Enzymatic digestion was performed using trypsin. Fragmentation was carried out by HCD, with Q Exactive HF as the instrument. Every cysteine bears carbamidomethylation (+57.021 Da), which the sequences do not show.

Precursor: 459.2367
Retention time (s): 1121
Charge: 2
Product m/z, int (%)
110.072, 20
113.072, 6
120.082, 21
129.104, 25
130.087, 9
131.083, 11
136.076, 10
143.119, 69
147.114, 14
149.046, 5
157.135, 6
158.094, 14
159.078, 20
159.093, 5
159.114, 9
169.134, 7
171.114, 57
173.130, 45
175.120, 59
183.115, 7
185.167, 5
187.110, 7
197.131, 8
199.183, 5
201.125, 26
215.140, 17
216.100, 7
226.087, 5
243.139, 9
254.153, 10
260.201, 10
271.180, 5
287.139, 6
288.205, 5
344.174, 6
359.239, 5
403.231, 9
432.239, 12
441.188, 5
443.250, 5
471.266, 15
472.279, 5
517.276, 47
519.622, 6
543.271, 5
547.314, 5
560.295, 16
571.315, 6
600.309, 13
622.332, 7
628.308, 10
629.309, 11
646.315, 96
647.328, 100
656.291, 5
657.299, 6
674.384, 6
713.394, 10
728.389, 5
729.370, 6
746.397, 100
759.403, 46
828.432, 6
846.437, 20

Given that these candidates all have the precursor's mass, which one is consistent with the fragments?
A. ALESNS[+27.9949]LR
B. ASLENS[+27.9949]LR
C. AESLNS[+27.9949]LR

Best fit: B

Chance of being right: 90%
Peak identities:
ion	m/z
y5	646.32
y1	175.12
y4	517.28
y6	759.40
y7	846.44
b2	159.08
y1-NH3	158.09
a2	131.08
y5-H2O	628.31
b3-H2O	254.15
y3	403.23
y7-H2O	828.43
y2	288.21
y2-NH3	271.18